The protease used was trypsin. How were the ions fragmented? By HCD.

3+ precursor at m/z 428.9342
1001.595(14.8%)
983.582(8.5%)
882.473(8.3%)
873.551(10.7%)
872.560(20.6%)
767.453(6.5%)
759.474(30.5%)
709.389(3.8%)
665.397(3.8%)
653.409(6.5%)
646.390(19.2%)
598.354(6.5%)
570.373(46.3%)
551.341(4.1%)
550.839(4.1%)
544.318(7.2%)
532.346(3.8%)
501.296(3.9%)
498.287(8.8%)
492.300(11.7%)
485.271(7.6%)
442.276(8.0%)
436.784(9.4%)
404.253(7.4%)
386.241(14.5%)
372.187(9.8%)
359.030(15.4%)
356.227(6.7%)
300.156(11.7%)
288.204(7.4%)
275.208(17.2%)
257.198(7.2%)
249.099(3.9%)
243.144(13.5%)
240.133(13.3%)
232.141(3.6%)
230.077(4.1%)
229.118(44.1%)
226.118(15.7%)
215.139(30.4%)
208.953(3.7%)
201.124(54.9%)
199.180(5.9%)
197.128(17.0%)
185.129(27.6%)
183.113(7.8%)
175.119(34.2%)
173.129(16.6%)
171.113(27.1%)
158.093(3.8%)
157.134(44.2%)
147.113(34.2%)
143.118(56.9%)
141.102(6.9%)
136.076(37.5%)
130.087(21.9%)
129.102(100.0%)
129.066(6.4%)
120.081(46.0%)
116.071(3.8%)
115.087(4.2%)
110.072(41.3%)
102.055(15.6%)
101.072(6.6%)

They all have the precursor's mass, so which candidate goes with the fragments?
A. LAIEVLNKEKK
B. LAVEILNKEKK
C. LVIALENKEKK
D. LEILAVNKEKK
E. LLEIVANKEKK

Best fit: B

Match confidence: 0.99
Fragment ions:
102.055: immonium E
129.102: y1-H2O
130.087: y1-NH3
147.113: y1
157.134: a2
185.129: b2
257.198: y2-H2O
275.208: y2
300.156: int. AVE
372.187: int. NKE
386.241: y3-H2O
404.253: y3
436.784: y7^2
485.271: int. LNKE
492.300: y8-H2O^2
532.346: y4
550.839: y9^2
551.341: y9^2 iso1
646.390: y5
759.474: y6
872.560: y7
983.582: y8-H2O
1001.595: y8